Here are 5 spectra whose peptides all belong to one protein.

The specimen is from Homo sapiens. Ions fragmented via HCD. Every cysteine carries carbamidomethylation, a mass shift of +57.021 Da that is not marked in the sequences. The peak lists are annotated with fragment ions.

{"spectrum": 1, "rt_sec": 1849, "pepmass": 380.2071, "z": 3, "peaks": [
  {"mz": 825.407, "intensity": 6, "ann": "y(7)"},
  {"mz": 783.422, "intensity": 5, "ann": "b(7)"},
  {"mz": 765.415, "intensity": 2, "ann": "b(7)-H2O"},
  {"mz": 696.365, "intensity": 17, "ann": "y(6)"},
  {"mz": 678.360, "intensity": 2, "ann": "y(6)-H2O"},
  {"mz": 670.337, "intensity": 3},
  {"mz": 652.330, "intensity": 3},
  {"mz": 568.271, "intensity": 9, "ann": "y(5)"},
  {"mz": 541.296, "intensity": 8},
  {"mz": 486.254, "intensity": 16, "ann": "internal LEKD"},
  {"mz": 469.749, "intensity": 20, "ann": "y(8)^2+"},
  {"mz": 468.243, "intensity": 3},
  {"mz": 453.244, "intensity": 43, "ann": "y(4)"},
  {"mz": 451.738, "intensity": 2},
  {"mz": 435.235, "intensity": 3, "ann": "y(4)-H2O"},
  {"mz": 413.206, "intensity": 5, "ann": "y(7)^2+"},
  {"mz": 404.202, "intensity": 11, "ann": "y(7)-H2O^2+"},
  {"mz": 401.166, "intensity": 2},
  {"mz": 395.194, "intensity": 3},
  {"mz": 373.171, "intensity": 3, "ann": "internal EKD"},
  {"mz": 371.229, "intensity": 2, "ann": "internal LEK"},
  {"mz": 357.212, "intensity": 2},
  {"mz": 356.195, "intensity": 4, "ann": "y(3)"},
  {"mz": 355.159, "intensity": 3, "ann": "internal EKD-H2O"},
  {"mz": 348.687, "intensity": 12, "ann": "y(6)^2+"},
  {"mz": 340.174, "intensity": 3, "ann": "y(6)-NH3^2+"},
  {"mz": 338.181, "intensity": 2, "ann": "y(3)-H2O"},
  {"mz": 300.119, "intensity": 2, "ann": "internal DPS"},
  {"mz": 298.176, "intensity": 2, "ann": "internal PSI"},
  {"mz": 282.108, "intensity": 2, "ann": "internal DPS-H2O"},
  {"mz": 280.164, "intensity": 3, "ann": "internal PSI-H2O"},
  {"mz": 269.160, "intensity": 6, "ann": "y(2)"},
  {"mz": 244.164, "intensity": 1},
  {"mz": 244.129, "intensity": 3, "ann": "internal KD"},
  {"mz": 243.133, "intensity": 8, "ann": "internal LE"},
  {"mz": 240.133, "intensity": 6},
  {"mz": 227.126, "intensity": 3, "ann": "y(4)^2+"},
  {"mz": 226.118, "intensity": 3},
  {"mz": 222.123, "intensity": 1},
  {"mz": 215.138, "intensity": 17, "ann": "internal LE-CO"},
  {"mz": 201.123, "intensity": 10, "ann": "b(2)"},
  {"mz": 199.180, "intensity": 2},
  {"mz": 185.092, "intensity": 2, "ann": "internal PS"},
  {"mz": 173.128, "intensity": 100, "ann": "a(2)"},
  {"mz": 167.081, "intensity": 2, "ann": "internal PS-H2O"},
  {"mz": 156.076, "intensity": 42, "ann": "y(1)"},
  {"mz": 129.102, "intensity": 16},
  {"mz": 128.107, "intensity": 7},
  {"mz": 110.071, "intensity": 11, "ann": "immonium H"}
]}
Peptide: SILEKDPSIH 99%

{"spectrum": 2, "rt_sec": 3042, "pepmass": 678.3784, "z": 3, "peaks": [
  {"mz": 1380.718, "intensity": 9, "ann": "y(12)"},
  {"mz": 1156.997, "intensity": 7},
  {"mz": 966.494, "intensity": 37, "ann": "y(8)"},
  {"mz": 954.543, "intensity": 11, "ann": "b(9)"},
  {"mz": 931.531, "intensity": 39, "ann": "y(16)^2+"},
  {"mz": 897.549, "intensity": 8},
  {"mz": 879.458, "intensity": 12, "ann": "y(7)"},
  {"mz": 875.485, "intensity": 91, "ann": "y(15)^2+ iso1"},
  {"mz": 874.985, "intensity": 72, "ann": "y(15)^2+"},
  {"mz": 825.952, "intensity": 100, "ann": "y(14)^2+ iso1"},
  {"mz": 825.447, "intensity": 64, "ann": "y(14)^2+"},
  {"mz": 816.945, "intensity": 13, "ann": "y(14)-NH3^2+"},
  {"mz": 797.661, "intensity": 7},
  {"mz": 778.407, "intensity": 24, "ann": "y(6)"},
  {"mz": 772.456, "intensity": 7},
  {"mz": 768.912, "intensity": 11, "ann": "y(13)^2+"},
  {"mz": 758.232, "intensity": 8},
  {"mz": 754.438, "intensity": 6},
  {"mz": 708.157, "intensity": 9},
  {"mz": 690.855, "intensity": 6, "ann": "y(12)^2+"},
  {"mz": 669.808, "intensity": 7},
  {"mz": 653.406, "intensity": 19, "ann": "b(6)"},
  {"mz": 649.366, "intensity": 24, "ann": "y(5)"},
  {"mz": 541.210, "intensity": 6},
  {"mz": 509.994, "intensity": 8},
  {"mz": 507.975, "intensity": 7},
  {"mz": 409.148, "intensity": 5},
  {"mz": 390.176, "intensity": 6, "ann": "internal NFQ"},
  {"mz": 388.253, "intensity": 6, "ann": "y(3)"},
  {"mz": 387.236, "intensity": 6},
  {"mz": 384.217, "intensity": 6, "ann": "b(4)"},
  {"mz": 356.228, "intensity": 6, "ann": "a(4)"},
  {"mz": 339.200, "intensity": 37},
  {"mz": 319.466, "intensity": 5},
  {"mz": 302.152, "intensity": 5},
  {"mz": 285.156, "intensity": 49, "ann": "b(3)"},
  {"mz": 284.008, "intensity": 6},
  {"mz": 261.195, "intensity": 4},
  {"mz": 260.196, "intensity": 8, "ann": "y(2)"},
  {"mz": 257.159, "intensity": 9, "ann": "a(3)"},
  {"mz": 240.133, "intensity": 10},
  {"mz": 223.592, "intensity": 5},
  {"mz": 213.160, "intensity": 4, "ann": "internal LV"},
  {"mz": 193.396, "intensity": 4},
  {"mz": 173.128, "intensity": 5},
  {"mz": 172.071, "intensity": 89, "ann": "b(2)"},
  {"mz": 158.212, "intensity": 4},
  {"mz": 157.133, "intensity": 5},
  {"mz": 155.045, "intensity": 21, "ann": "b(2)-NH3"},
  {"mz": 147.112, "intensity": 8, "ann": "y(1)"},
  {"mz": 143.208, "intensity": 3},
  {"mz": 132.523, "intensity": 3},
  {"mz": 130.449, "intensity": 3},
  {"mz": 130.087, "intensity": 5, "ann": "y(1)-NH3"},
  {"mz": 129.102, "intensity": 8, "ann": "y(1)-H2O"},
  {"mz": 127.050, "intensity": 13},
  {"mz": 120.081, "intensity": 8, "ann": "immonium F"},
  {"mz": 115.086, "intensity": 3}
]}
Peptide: GNLVLRPFGLSTENFQIK 99%

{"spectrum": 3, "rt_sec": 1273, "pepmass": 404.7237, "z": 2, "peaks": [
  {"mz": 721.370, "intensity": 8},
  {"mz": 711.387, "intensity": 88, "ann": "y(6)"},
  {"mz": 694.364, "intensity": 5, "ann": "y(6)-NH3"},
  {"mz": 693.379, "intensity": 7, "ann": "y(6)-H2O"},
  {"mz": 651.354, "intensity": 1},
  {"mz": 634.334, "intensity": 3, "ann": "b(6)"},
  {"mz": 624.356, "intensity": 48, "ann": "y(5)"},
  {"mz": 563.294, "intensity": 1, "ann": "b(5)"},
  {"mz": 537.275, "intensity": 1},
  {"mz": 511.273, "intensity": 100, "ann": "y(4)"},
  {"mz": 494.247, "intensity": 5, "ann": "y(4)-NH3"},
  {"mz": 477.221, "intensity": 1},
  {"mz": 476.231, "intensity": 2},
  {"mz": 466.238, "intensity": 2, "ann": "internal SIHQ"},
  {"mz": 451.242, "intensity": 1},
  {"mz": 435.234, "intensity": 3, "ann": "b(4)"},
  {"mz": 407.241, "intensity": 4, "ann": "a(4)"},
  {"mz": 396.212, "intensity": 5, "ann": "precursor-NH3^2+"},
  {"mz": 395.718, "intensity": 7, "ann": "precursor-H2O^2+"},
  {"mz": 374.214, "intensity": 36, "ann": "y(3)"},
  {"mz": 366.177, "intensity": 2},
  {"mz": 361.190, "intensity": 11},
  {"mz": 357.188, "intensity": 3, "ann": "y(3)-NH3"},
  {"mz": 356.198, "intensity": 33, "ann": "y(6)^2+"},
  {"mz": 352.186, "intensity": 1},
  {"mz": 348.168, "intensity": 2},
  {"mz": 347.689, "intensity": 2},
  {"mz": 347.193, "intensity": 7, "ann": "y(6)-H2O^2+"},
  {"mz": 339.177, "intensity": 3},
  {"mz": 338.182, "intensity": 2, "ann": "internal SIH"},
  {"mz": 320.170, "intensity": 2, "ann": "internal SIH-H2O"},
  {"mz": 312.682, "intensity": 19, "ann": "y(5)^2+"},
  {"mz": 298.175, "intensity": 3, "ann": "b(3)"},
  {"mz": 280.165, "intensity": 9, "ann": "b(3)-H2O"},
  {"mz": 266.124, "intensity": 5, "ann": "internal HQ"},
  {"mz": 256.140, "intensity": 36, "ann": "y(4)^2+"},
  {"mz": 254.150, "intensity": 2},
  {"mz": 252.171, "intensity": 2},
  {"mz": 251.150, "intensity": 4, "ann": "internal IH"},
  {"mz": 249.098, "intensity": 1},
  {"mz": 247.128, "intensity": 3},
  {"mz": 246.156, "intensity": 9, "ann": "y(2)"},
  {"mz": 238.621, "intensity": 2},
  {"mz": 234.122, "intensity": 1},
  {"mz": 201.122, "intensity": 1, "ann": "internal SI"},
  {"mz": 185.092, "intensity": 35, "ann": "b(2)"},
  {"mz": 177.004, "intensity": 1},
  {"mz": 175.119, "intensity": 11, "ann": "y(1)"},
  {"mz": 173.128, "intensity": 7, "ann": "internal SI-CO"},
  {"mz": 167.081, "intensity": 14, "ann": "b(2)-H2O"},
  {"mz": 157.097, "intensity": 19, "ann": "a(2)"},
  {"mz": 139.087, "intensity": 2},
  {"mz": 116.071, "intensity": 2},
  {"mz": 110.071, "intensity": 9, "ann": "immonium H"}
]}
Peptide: PSIHQAR 99%

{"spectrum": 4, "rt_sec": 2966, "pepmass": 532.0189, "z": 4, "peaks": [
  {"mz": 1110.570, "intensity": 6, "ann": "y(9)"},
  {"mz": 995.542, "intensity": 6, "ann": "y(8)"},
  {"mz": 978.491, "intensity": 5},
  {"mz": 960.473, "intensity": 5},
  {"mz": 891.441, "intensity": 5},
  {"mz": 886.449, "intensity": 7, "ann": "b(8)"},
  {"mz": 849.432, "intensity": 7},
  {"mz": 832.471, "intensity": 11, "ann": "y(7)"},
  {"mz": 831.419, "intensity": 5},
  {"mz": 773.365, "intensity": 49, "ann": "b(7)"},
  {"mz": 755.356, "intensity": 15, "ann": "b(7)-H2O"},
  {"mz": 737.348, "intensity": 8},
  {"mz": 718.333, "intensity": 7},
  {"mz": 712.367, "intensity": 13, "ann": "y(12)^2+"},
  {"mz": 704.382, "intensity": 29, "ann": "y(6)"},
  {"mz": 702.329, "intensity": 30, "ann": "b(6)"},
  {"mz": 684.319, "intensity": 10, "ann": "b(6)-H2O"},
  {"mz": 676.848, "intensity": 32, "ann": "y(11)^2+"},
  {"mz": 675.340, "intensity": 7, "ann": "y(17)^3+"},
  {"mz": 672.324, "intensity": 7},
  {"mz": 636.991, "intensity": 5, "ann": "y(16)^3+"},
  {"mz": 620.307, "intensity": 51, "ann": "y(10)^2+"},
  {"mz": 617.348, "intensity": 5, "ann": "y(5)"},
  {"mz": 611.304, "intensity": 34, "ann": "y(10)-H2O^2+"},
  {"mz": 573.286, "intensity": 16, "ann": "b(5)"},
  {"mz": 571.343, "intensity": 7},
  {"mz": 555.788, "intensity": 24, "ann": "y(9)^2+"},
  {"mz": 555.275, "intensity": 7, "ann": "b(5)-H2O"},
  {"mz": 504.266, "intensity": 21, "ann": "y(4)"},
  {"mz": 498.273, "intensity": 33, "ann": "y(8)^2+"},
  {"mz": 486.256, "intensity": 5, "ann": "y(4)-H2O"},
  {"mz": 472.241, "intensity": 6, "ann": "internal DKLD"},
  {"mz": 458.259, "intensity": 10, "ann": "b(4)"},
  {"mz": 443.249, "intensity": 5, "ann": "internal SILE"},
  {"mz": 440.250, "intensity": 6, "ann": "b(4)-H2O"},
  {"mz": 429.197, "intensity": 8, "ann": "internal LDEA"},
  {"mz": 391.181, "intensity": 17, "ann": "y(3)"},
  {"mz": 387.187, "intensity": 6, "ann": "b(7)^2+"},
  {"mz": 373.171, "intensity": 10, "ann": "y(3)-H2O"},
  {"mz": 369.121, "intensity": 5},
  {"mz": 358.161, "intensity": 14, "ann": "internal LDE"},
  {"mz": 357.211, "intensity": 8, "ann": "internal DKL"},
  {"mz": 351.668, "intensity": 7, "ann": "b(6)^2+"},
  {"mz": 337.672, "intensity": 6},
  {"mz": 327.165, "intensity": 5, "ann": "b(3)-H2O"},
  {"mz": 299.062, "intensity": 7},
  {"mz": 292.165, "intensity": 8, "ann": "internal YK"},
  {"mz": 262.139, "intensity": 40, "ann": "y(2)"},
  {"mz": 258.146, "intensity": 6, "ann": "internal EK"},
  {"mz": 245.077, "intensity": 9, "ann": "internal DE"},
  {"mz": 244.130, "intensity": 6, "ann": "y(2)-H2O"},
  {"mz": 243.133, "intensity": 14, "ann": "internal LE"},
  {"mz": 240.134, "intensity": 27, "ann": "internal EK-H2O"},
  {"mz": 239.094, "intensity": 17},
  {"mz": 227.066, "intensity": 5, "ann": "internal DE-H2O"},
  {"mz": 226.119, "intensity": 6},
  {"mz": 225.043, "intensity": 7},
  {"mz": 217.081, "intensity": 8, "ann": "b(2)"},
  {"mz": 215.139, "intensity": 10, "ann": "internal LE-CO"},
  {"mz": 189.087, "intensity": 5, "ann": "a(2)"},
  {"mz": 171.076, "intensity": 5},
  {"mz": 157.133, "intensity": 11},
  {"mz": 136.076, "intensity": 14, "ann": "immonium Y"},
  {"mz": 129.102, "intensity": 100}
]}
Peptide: TDKLDEALEDYKSILEKD 99%

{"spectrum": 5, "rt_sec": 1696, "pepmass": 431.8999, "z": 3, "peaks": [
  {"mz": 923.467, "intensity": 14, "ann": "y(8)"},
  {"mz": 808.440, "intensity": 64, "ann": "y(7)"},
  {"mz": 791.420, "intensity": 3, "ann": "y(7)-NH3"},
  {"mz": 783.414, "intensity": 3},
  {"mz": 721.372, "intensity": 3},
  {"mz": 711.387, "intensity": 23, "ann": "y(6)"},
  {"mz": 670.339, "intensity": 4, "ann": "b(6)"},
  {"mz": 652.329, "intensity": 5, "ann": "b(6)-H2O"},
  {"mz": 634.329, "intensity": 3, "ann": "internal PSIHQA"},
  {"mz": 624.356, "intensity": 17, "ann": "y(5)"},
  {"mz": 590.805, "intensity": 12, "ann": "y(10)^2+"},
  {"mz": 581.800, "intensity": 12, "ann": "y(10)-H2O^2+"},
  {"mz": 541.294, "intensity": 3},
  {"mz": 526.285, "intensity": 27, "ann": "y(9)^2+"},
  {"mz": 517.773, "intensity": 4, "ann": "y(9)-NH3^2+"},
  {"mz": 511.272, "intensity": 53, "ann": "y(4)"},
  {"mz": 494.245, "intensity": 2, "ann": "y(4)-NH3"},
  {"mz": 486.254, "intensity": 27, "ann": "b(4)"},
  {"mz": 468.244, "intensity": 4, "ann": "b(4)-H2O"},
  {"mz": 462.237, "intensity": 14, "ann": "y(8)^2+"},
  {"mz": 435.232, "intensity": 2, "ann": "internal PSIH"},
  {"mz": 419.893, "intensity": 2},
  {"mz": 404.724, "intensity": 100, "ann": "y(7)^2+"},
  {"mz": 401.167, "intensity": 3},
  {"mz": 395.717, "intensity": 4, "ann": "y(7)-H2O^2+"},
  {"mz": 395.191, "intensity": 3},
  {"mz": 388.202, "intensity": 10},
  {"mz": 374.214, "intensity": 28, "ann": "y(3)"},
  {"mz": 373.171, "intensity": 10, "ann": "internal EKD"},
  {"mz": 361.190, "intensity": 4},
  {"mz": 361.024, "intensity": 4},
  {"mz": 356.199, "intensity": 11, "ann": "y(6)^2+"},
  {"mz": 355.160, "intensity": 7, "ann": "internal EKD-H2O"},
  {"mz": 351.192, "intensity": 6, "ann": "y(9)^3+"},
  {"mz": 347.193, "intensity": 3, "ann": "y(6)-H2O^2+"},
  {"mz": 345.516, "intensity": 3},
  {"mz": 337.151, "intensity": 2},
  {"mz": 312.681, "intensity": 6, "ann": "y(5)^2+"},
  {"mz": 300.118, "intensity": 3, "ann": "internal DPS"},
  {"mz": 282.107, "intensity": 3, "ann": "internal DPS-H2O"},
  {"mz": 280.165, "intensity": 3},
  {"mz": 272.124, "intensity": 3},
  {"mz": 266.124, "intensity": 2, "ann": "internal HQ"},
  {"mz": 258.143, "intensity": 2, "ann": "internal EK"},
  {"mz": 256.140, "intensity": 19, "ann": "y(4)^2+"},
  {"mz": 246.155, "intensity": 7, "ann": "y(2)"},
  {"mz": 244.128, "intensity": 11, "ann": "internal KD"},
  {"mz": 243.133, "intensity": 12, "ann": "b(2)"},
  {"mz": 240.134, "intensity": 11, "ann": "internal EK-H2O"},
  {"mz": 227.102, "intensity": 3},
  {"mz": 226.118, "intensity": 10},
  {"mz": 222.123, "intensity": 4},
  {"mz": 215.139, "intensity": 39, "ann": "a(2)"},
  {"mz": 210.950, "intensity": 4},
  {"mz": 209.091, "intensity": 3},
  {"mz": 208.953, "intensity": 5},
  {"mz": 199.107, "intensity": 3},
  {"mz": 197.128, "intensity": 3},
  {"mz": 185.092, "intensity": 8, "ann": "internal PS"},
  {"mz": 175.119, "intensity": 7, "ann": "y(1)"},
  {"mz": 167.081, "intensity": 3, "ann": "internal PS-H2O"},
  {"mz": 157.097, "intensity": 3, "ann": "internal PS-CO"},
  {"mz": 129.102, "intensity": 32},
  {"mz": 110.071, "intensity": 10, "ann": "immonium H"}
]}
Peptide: LEKDPSIHQAR 99%

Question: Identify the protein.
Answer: Tetratricopeptide repeat protein 1 (TTC1, Q99614).

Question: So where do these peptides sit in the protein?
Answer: TDKLDEALEDYKSILEKD (202-219), SILEKDPSIH (214-223), LEKDPSIHQAR (216-226), PSIHQAR (220-226), GNLVLRPFGLSTENFQIK (255-272).

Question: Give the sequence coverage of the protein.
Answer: 43 of its 292 residues (15%).